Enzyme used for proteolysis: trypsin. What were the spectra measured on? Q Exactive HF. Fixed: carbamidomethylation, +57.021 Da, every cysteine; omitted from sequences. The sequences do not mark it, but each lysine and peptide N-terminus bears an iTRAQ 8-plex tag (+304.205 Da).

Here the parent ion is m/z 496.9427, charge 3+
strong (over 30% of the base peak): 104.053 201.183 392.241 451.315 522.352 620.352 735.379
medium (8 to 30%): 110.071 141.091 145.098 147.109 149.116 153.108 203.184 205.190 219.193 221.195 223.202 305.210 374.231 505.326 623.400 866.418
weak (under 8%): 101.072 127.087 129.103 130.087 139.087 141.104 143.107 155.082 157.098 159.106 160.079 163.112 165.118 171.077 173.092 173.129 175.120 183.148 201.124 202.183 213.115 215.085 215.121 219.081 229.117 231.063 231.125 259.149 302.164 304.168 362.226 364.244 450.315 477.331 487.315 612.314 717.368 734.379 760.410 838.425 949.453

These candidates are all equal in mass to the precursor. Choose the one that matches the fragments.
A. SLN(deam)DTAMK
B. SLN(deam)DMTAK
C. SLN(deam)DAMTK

Answer B: SLN(deam)DMTAK.

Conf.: 0.99
Annotated peaks:
mz,ion
104.053,M immonium
155.082,int TA-H2O
173.092,int TA
201.124,int LN(deam)-CO
229.117,int LN(deam)
305.210,whole tag
364.244,a1
392.241,b1
451.315,y1
477.331,a2
487.315,b2-H2O
505.326,b2
522.352,y2
620.352,b3
623.400,y3
717.368,b4-H2O
735.379,b4
838.425,a5
866.418,b5
949.453,b6-H2O